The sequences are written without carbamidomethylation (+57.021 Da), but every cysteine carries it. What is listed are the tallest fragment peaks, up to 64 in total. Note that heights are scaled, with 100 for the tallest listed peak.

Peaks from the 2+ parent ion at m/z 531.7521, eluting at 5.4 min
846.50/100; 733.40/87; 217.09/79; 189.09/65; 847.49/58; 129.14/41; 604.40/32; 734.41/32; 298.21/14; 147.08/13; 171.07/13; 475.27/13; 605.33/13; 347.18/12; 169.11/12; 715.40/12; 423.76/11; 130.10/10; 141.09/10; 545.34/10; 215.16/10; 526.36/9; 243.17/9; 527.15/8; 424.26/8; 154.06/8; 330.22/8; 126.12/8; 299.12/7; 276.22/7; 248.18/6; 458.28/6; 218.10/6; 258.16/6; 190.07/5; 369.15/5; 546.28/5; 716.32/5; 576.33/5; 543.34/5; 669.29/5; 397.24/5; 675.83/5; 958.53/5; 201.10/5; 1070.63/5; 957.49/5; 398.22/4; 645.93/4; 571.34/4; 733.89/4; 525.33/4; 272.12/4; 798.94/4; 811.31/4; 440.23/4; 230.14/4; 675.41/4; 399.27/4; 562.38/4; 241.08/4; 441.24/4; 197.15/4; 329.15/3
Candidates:
  SEIEEQAEK (confident, 99%)
Formula: C43H71N11O20
Monoisotopic mass: 1061.4877 Da
Error: +1.8 ppm
Share of listed intensity explained: 65%
Bonds covered: 7 of 8
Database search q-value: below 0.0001
Residues whose order the peaks leave open: S1-E2
Marked peaks: y7 at 846.50 | y6 at 733.40 | b2 at 217.09 | a2 at 189.09 | y7 iso1 at 847.49 | y1-H2O at 129.14 | y5 at 604.40 | y1 at 147.08 | y4 at 475.27 | y5 iso1 at 605.33 | y3 at 347.18 | y6-H2O at 715.40 | y7²⁺ at 423.76 | y2 at 276.22 | y4-NH3 at 458.28 | y2-H2O at 258.16 | y8-NH3 at 958.53 | y8-H2O at 957.49 | y3-H2O at 329.15

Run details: The sample was sourced from Nitrosopumilus maritimus SCM1. Sample conditions: strain: SCM1; material: whole cells; medium: trace metal clean medium with 1 mM ammonia. Digestion of the proteins employed trypsin. Data acquired on Orbitrap Fusion. Fragment tolerance: 0.5 m/z.